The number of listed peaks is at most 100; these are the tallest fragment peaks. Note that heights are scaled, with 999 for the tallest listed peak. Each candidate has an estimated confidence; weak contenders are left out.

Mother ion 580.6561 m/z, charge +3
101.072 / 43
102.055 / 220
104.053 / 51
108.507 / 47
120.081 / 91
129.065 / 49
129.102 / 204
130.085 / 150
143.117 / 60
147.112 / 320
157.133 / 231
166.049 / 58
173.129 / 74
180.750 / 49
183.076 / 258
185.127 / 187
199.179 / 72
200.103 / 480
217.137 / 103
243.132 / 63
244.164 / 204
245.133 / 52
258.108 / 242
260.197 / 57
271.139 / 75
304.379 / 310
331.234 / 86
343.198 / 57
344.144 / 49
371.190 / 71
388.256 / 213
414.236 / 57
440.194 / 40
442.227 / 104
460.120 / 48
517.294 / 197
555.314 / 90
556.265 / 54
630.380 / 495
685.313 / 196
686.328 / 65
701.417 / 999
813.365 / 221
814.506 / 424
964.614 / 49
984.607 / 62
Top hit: unassigned

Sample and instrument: Taxonomy: Prorocentrum donghaiense. Sample conditions: material: cells (field phytoplankton); setting: coastal sea, dinoflagellate bloom area; extract: tryptic peptides, high-pH reversed-phase fraction. The protease here was trypsin. Fragmentation was carried out by HCD, with Q Exactive HF as the instrument.